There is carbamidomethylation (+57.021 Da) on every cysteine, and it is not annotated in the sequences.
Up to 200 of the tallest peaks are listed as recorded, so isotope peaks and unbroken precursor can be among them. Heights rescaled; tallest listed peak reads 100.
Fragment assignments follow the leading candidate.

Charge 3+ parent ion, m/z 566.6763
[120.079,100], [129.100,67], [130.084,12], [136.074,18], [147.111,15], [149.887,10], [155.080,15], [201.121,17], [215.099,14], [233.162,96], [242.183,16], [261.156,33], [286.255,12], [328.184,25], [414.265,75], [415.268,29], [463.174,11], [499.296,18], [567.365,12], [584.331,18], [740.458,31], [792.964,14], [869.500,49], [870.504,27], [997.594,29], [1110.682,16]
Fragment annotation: 147.111 is y1, 414.265 is y4, 740.458 is y8, 869.500 is y9, 997.594 is y10, 499.296 is y10^2, 1110.682 is y11, 792.964 is y15^2, 261.156 is b2, 129.100 is y1-H2O, 130.084 is y1-NH3, 242.183 is y2-H2O, 233.162 is a2, 155.080 is int. PG, 215.099 is int. VD, 328.184 is int. VDI, 120.079 is imm(F), 415.268 is y4 isotope, 870.504 is y9 isotope
Potential peptides:
  LFVDILKEGGVLPGIK | 99%
Modifications: none | Molecular formula: C81H136N18O21 | Calculated monoisotopic mass: 1697.0127 Da | Error: -3.3 ppm | Bonds covered: 8 of 15 | Measured neutral mass: 1697.007 Da | Residues whose order the peaks leave open: V3-I5, G9-L12, P13-I15

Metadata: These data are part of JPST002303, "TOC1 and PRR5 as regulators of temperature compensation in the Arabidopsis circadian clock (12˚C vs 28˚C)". The biological material was derived from Arabidopsis thaliana. The protease used was trypsin. MS/MS on Orbitrap Exploris 480, fragmentation by HCD.